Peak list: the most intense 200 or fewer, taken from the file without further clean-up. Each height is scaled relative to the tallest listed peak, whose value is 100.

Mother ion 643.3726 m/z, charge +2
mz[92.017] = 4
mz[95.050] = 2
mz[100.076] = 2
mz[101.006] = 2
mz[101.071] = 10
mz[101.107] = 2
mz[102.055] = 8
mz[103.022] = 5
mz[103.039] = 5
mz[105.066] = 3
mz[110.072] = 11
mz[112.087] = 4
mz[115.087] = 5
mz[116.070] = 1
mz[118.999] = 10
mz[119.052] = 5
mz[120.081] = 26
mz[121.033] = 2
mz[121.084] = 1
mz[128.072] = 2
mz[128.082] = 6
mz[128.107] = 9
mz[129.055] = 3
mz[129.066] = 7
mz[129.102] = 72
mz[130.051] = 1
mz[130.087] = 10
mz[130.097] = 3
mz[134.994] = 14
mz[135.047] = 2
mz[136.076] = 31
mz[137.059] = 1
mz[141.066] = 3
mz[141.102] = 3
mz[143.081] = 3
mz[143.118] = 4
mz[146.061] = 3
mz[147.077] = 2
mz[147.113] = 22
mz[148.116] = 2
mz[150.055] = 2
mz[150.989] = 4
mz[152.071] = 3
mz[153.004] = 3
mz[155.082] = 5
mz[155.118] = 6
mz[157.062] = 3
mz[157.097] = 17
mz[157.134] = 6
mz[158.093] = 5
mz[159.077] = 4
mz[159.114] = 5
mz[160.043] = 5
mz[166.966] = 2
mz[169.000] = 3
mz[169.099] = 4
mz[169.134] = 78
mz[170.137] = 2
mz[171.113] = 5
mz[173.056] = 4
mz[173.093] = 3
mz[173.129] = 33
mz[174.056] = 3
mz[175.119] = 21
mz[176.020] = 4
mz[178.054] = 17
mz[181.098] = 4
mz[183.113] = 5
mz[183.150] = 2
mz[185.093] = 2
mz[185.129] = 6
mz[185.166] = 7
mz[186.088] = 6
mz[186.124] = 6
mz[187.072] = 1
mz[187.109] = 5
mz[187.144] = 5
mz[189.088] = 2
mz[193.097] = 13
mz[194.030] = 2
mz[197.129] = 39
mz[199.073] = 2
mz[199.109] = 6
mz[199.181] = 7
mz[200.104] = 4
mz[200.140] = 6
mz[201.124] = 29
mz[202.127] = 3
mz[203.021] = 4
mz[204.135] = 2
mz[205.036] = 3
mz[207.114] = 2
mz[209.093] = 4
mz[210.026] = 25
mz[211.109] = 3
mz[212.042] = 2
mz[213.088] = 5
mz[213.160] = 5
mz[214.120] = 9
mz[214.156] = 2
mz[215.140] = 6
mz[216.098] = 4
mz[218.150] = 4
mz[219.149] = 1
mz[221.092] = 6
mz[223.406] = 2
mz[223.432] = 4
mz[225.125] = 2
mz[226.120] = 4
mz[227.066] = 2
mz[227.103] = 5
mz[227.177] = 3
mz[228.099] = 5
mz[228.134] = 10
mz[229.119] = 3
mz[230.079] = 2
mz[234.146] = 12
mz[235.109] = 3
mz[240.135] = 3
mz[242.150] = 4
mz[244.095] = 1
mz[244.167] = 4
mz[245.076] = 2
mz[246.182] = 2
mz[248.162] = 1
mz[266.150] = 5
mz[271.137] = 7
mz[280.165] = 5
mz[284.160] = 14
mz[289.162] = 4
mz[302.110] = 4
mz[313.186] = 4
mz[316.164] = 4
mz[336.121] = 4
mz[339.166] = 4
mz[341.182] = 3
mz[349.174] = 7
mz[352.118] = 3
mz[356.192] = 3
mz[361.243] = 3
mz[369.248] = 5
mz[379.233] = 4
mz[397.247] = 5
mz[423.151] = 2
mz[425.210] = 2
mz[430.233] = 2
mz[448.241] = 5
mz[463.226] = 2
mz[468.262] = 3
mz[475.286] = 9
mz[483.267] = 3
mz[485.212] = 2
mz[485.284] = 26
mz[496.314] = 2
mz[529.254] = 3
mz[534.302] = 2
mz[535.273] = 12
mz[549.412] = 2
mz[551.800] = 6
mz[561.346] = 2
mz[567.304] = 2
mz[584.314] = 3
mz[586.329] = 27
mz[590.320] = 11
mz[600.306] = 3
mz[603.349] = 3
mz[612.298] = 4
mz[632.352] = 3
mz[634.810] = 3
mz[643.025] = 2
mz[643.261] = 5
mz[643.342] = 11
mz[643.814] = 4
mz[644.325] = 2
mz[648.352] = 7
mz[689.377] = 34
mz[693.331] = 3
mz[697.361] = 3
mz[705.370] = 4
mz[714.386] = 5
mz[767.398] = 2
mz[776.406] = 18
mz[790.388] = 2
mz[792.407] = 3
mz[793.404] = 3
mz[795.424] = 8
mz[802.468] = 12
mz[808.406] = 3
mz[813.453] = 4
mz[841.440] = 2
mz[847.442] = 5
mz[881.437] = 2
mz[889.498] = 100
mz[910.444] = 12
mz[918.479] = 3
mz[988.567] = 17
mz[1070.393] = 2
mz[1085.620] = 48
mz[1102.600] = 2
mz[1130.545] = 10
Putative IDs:
#1 VTPVSIVDNTIK: 99%
PTMs: none
Molecular formula: C57H100N14O19
Theoretical neutral mass: 1284.7289 Da
Precursor error: +1.3 ppm
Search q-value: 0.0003
Species: Saccharomyces cerevisiae
Order not fixed by the main ion series: V1-T2, T10-I11
Assignments:
ion	m/z
immonium K	101.107
y1-H2O	129.102
y1-NH3	130.087
y1	147.113
y1 isotope	148.116
a2	173.129
b2-H2O	183.113
b2	201.124
b2 isotope	202.127
internal PVS-H2O	266.150
b3-H2O	280.165
internal PVS	284.160
y3	361.243
a4	369.248
b4-H2O	379.233
b4	397.247
y4	475.286
internal PVSIV	496.314
y5	590.320
y6	689.377
y7	802.468
y8	889.498
y9	988.567
y10	1085.620

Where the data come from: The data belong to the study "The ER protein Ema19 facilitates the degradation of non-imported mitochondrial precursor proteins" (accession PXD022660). The study's record names Chlamydomonas reinhardtii and Saccharomyces cerevisiae. Sample details: material: cell lysate; medium: full medium with 2% glucose; extract: GFP-Trap co-immunoprecipitation, on-bead tryptic digest. Digestion of the proteins employed trypsin. Spectra were acquired on Q Exactive HF. The software merged each recognised isotope cluster into one peak at charge 1.